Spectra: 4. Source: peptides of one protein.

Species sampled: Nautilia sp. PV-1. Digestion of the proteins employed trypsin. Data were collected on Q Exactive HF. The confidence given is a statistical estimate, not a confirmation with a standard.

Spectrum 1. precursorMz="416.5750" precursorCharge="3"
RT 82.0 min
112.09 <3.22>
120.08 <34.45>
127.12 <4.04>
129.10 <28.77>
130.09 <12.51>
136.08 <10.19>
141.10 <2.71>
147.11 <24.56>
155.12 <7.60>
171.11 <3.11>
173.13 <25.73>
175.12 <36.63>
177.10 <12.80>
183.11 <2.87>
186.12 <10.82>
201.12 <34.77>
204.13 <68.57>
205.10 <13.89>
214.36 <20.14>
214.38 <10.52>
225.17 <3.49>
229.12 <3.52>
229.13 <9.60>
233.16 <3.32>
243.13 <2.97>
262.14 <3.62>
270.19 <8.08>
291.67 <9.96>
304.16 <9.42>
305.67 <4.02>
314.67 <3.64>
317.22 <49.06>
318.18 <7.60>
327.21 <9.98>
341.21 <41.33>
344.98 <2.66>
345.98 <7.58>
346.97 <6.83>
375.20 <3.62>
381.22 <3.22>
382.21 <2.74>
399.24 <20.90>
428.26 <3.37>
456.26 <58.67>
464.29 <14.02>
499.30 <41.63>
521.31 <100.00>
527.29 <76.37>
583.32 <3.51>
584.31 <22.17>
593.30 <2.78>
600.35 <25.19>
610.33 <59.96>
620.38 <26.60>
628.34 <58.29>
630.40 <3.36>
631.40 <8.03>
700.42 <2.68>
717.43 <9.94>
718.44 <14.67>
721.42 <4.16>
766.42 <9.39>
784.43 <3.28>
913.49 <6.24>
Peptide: RLEGATVGFLGK, near certain
Peak annotations:
112.09 <3.22> (immonium R-17)
120.08 <34.45> (immonium F)
127.12 <4.04> (none)
129.10 <28.77> (y1-18)
130.09 <12.51> (y1-17)
136.08 <10.19> (none)
141.10 <2.71> (none)
147.11 <24.56> (y1)
155.12 <7.60> (none)
171.11 <3.11> (int(LG))
173.13 <25.73> (int(TV-28))
175.12 <36.63> (none)
177.10 <12.80> (int(GF-28))
183.11 <2.87> (int(TV-18))
186.12 <10.82> (y2-18)
201.12 <34.77> (int(TV))
204.13 <68.57> (y2)
205.10 <13.89> (int(GF))
214.36 <20.14> (none)
214.38 <10.52> (none)
225.17 <3.49> (none)
229.12 <3.52> (none)
229.13 <9.60> (none)
233.16 <3.32> (none)
243.13 <2.97> (int(LE))
262.14 <3.62> (none)
270.19 <8.08> (b2)
291.67 <9.96> (none)
304.16 <9.42> (int(VGF))
305.67 <4.02> (b6-18^2+)
314.67 <3.64> (b6^2+)
317.22 <49.06> (y3)
318.18 <7.60> (int(GFL))
327.21 <9.98> (none)
341.21 <41.33> (none)
344.98 <2.66> (none)
345.98 <7.58> (none)
346.97 <6.83> (none)
375.20 <3.62> (int(GFLG))
381.22 <3.22> (b3-18)
382.21 <2.74> (b3-17)
399.24 <20.90> (b3)
428.26 <3.37> (a4)
456.26 <58.67> (b4)
464.29 <14.02> (y4)
499.30 <41.63> (a5)
521.31 <100.00> (y5)
527.29 <76.37> (b5)
583.32 <3.51> (none)
584.31 <22.17> (none)
593.30 <2.78> (none)
600.35 <25.19> (a6)
610.33 <59.96> (b6-18)
620.38 <26.60> (y6)
628.34 <58.29> (b6)
630.40 <3.36> (none)
631.40 <8.03> (none)
700.42 <2.68> (none)
717.43 <9.94> (none)
718.44 <14.67> (none)
721.42 <4.16> (y7)
766.42 <9.39> (b8-18)
784.43 <3.28> (b8)
913.49 <6.24> (b9-18)

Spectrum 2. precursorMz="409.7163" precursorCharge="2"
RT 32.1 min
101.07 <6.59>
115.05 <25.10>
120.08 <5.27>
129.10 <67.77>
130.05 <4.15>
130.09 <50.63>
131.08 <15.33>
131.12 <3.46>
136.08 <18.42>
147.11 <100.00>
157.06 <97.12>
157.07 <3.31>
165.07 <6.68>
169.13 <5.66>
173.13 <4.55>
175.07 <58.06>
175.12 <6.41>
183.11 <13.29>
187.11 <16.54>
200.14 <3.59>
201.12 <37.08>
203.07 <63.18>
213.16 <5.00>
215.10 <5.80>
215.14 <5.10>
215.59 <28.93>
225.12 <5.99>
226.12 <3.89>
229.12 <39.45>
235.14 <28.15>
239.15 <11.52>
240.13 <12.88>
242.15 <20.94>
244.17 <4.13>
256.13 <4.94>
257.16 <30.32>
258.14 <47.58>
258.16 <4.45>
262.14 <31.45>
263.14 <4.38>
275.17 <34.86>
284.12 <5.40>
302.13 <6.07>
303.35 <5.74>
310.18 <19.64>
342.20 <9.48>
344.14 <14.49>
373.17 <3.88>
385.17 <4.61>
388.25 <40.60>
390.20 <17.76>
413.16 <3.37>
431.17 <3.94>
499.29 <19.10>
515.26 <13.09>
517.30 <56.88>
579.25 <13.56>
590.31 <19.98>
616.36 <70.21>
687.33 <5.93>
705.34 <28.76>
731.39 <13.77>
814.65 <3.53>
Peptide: SDVEIQK, near certain
Peak annotations:
101.07 <6.59> (immonium Q)
115.05 <25.10> (none)
120.08 <5.27> (none)
129.10 <67.77> (y1-18)
130.05 <4.15> (none)
130.09 <50.63> (y1-17)
131.08 <15.33> (none)
131.12 <3.46> (none)
136.08 <18.42> (none)
147.11 <100.00> (y1)
157.06 <97.12> (none)
157.07 <3.31> (none)
165.07 <6.68> (none)
169.13 <5.66> (none)
173.13 <4.55> (none)
175.07 <58.06> (a2)
175.12 <6.41> (none)
183.11 <13.29> (none)
187.11 <16.54> (int(DV-28))
200.14 <3.59> (none)
201.12 <37.08> (int(VE-28))
203.07 <63.18> (b2)
213.16 <5.00> (none)
215.10 <5.80> (int(DV))
215.14 <5.10> (none)
215.59 <28.93> (none)
225.12 <5.99> (none)
226.12 <3.89> (none)
229.12 <39.45> (int(VE))
235.14 <28.15> (none)
239.15 <11.52> (none)
240.13 <12.88> (none)
242.15 <20.94> (int(IQ))
244.17 <4.13> (none)
256.13 <4.94> (none)
257.16 <30.32> (y2-18)
258.14 <47.58> (y2-17)
258.16 <4.45> (none)
262.14 <31.45> (none)
263.14 <4.38> (none)
275.17 <34.86> (y2)
284.12 <5.40> (b3-18)
302.13 <6.07> (b3)
303.35 <5.74> (none)
310.18 <19.64> (none)
342.20 <9.48> (int(VEI))
344.14 <14.49> (int(DVE))
373.17 <3.88> (none)
385.17 <4.61> (none)
388.25 <40.60> (y3)
390.20 <17.76> (none)
413.16 <3.37> (b4-18)
431.17 <3.94> (b4)
499.29 <19.10> (y4-18)
515.26 <13.09> (none)
517.30 <56.88> (y4)
579.25 <13.56> (none)
590.31 <19.98> (none)
616.36 <70.21> (y5)
687.33 <5.93> (none)
705.34 <28.76> (none)
731.39 <13.77> (y6)
814.65 <3.53> (none)

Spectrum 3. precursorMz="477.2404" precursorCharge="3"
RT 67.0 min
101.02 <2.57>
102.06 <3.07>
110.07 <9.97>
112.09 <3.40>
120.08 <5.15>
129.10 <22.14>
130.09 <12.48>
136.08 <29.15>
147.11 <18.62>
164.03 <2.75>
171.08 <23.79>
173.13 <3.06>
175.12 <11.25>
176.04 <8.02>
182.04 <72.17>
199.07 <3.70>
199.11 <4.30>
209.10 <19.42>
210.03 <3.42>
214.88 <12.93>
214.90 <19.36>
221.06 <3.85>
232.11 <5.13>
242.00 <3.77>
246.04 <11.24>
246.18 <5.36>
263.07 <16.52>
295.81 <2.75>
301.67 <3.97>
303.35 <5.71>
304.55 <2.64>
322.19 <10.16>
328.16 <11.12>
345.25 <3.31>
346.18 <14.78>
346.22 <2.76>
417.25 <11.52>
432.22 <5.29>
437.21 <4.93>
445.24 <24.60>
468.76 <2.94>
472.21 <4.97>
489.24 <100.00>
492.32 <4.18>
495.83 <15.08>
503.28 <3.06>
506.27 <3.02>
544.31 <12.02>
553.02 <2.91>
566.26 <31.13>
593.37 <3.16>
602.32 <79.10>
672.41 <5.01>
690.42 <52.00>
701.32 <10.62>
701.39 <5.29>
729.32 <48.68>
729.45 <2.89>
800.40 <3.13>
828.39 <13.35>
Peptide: AHLDEYVIGQER, near certain
Peak annotations:
101.02 <2.57> (none)
102.06 <3.07> (immonium E)
110.07 <9.97> (immonium H)
112.09 <3.40> (immonium R-17)
120.08 <5.15> (none)
129.10 <22.14> (none)
130.09 <12.48> (none)
136.08 <29.15> (immonium Y)
147.11 <18.62> (none)
164.03 <2.75> (none)
171.08 <23.79> (none)
173.13 <3.06> (none)
175.12 <11.25> (y1)
176.04 <8.02> (none)
182.04 <72.17> (none)
199.07 <3.70> (none)
199.11 <4.30> (none)
209.10 <19.42> (b2)
210.03 <3.42> (none)
214.88 <12.93> (none)
214.90 <19.36> (none)
221.06 <3.85> (none)
232.11 <5.13> (none)
242.00 <3.77> (none)
246.04 <11.24> (none)
246.18 <5.36> (none)
263.07 <16.52> (none)
295.81 <2.75> (none)
301.67 <3.97> (y5^2+)
303.35 <5.71> (none)
304.55 <2.64> (none)
322.19 <10.16> (b3)
328.16 <11.12> (none)
345.25 <3.31> (none)
346.18 <14.78> (none)
346.22 <2.76> (none)
417.25 <11.52> (none)
432.22 <5.29> (y3)
437.21 <4.93> (b4)
445.24 <24.60> (none)
468.76 <2.94> (none)
472.21 <4.97> (y4-17)
489.24 <100.00> (y4)
492.32 <4.18> (none)
495.83 <15.08> (none)
503.28 <3.06> (none)
506.27 <3.02> (none)
544.31 <12.02> (none)
553.02 <2.91> (none)
566.26 <31.13> (b5)
593.37 <3.16> (none)
602.32 <79.10> (y5)
672.41 <5.01> (none)
690.42 <52.00> (none)
701.32 <10.62> (a6)
701.39 <5.29> (y6)
729.32 <48.68> (b6)
729.45 <2.89> (none)
800.40 <3.13> (a7)
828.39 <13.35> (b7)

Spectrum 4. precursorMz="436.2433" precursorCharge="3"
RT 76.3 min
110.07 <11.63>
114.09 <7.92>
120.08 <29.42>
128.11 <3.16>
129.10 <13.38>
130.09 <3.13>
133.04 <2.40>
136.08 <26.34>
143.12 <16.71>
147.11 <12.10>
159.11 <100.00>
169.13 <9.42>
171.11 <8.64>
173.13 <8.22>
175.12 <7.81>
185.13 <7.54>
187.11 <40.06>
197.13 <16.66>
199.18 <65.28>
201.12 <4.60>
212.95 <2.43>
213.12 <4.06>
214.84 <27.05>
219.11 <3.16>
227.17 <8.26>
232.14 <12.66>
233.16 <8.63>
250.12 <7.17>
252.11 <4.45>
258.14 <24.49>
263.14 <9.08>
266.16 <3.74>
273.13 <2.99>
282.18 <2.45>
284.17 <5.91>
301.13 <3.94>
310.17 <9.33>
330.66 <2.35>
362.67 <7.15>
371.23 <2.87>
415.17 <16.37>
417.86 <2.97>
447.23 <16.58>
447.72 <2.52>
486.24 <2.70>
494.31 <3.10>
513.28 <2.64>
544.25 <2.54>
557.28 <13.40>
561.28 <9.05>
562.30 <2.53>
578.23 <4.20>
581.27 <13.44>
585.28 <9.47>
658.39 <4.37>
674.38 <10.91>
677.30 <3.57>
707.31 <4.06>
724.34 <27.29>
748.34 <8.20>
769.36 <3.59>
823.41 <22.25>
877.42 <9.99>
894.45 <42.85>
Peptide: IISVAVYNHYK, near certain
Peak annotations:
110.07 <11.63> (immonium H)
114.09 <7.92> (none)
120.08 <29.42> (none)
128.11 <3.16> (none)
129.10 <13.38> (y1-18)
130.09 <3.13> (y1-17)
133.04 <2.40> (none)
136.08 <26.34> (immonium Y)
143.12 <16.71> (none)
147.11 <12.10> (y1)
159.11 <100.00> (none)
169.13 <9.42> (none)
171.11 <8.64> (none)
173.13 <8.22> (none)
175.12 <7.81> (none)
185.13 <7.54> (none)
187.11 <40.06> (none)
197.13 <16.66> (none)
199.18 <65.28> (a2)
201.12 <4.60> (none)
212.95 <2.43> (none)
213.12 <4.06> (none)
214.84 <27.05> (none)
219.11 <3.16> (none)
227.17 <8.26> (b2)
232.14 <12.66> (none)
233.16 <8.63> (none)
250.12 <7.17> (none)
252.11 <4.45> (none)
258.14 <24.49> (int(SVA))
263.14 <9.08> (none)
266.16 <3.74> (none)
273.13 <2.99> (none)
282.18 <2.45> (none)
284.17 <5.91> (none)
301.13 <3.94> (none)
310.17 <9.33> (y2)
330.66 <2.35> (none)
362.67 <7.15> (y5^2+)
371.23 <2.87> (int(ISVA))
415.17 <16.37> (int(YNH))
417.86 <2.97> (none)
447.23 <16.58> (y3)
447.72 <2.52> (y7^2+)
486.24 <2.70> (none)
494.31 <3.10> (none)
513.28 <2.64> (none)
544.25 <2.54> (y4-17)
557.28 <13.40> (none)
561.28 <9.05> (y4)
562.30 <2.53> (none)
578.23 <4.20> (int(YNHY))
581.27 <13.44> (none)
585.28 <9.47> (none)
658.39 <4.37> (none)
674.38 <10.91> (none)
677.30 <3.57> (none)
707.31 <4.06> (y5-17)
724.34 <27.29> (y5)
748.34 <8.20> (none)
769.36 <3.59> (none)
823.41 <22.25> (y6)
877.42 <9.99> (y7-17)
894.45 <42.85> (y7)

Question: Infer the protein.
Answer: ATP-dependent Clp protease ATP-binding subunit ClpX (clpX, B9L773, Nautilia profundicola).

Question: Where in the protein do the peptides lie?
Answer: AHLDEYVIGQER (66-77), IISVAVYNHYK (81-91), SDVEIQK (99-105), RLEGATVGFLGK (254-265).

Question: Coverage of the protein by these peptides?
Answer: 10% coverage, from 42 of 407 residues.